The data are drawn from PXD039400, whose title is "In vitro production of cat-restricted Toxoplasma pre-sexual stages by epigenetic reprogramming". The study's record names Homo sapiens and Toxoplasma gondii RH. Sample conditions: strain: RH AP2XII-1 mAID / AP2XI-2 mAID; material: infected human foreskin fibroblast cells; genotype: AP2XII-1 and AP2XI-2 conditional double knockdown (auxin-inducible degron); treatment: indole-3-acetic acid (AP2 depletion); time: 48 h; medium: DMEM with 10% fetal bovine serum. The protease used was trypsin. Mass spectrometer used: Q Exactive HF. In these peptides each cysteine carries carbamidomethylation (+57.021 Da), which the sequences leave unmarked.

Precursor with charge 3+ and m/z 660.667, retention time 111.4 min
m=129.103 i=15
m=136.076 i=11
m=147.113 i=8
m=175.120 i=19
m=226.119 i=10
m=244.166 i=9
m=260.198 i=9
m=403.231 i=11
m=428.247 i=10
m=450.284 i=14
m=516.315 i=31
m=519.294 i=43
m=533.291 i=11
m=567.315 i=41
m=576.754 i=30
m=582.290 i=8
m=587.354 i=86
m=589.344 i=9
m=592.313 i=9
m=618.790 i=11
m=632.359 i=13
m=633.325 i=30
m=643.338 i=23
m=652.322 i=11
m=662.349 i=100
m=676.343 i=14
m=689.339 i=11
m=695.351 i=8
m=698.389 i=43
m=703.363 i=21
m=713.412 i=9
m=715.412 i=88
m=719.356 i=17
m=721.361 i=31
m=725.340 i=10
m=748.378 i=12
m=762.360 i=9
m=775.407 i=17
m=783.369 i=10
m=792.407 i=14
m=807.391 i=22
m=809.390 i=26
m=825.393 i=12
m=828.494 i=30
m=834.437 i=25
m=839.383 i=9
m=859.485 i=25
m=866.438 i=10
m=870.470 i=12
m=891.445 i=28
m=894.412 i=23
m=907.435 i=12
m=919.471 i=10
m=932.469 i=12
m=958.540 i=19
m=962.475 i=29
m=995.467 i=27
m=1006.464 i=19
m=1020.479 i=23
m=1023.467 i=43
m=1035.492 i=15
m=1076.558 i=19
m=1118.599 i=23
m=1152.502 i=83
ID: KYHQYSSEELQALIDR
Est. probability: 99%
Monoisotopic mass: 1978.9749 Da
Share of listed intensity explained: 36%
Backbone bonds with an ion: 8 of 15
Protein's organism: Toxoplasma gondii
Measured neutral mass: 1978.979 Da
Peaks accounted for: 136.076 is immonium Y; 175.120 is y1+; 403.231 is y3+; 516.315 is y4+; 576.754 is b9++; 587.354 is y5+; 698.389 is y6-NH3+; 715.412 is y6+; 828.494 is y7+; 894.412 is b7+; 995.467 is a8+; 1023.467 is b8+; 1152.502 is b9+